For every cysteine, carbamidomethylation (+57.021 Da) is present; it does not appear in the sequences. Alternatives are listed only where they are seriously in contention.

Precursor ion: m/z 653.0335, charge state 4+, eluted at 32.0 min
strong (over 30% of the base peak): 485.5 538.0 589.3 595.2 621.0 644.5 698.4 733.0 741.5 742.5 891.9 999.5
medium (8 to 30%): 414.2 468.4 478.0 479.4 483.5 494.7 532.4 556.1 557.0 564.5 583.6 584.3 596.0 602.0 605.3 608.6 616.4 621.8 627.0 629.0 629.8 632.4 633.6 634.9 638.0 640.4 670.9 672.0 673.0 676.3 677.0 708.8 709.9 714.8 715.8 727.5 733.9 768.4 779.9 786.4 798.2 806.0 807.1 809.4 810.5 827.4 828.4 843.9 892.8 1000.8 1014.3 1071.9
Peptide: ERELEECQRNHEGDEDDGHVR
Estimated confidence: 0.99
Could also be: nothing close
Mods: only the fixed ones; Formula: C101H157N37O43S; Precursor error: +3.5 ppm; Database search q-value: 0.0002; From protein: E3 ubiquitin-protein ligase CHIP (STUB1, A0A8C0N702); Protein's organism: Canis lupus; Measured neutral mass: 2608.105 Da
Peak labels:
468.4	y4
538.0	b8^2 or b12^3
595.2	b14^3
640.4	b5-NH3
673.0	b10^2
698.4	y6
741.5	b11^2
768.4	y13^2 or b6-H2O
786.4	b6
806.0	b12^2
809.4	y7-H2O
827.4	y7
828.4	y7 13C
891.9	b14^2
999.5	y9

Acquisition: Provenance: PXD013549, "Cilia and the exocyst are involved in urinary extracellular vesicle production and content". Source organism: Canis lupus familiaris. Sample details: strain: MDCK; material: extracellular vesicles from conditioned medium; medium: MEM with 5% exosome-depleted FBS; extract: ultracentrifugation pellet, tryptic digest. The protein sample was treated with trypsin for digestion. The instrument used was LTQ Orbitrap Elite. MS2 resolution: low (0.5 m/z tolerance).